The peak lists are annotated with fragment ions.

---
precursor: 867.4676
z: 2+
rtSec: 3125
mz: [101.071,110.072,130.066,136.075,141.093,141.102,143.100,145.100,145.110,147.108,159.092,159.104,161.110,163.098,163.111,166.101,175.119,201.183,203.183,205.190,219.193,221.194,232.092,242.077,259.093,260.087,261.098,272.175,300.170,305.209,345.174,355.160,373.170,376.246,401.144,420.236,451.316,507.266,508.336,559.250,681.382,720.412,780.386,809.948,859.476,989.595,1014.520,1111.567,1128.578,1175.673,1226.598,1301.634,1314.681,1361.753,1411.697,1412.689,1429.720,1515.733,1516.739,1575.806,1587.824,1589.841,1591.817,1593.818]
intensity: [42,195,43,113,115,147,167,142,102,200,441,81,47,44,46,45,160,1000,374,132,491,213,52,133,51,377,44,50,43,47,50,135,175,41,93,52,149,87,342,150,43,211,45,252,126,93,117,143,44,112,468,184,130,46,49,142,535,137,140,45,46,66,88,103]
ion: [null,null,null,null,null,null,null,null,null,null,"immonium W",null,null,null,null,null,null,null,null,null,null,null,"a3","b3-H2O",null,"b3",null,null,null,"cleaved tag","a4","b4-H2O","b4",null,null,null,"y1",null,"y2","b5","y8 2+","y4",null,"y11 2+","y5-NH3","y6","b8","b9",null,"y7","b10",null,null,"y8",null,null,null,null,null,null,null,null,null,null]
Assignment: DGSLWWLRPDGK[iTRAQ8plex] - 0.99
Elemental formula: C73[13C]7H120N21[15N]O21 | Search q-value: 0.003 | Observed mass: 1732.921 Da | Residues whose order the peaks leave open: G2-S3, L7-R8

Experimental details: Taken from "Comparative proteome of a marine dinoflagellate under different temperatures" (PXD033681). The sample comes from Prorocentrum donghaiense. The study asks how temperature changes the proteome of the marine dinoflagellate Prorocentrum donghaiense. Cultures were acclimated semi-continuously at 19, 22, 25 and 28 °C, and two biological replicates per temperature were combined in one iTRAQ 8-plex set that was fractionated before LC-MS/MS. Recorded for this sample: material: cells; medium: K medium in filtered seawater (30 psu); itraq mix: 19, 22, 25 and 28 °C, two biological replicates each. Protein cleavage by trypsin. The measurements used Q Exactive as the mass spectrometer and HCD for fragmentation.